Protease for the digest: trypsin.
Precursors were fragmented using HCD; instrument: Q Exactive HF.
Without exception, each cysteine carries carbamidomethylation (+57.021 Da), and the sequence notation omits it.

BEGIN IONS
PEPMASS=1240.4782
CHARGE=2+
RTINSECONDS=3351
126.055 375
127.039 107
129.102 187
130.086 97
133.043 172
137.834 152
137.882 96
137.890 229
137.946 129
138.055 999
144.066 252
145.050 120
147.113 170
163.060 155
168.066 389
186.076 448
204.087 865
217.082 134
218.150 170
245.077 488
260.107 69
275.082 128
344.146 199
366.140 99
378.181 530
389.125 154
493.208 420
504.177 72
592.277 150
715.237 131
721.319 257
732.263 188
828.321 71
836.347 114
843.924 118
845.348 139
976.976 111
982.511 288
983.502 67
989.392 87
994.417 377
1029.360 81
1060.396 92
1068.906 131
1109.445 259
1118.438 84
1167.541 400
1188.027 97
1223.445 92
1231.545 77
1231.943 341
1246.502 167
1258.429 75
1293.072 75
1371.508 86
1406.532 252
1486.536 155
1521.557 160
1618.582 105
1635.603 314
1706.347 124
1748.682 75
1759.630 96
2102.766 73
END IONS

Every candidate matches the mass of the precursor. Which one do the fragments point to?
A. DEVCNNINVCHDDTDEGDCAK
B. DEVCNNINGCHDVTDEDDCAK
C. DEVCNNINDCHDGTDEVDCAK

C, namely DEVCNNINDCHDGTDEVDCAK. Ion types: b and y; matched: 15 for A, 15 for B and 25 for C.

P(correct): 99%
Peaks accounted for: y1-H2O = 129.102; y1-NH3 = 130.086; imm. C(cam) = 133.043; y1 = 147.113; a2 = 217.082; y2 = 218.150; b2 = 245.077; internal VC = 260.107; internal CN = 275.082; b3 = 344.146; y3 = 378.181; internal CNN = 389.125; y4 = 493.208; b4 = 504.177; y5 = 592.277; b6-NH3 = 715.237; y6 = 721.319; b6 = 732.263; b7-NH3 = 828.321; y7 = 836.347; b7 = 845.348; y9 = 994.417; y18-NH3^2+ = 1060.396; y18^2+ = 1068.906; y10 = 1109.445; y19^2+ = 1118.438; y11 = 1246.502; b11 = 1371.508; y12 = 1406.532; b12 = 1486.536; y13 = 1521.557; y14-NH3 = 1618.582; y14 = 1635.603; y15 = 1748.682; b15 = 1759.630; b18 = 2102.766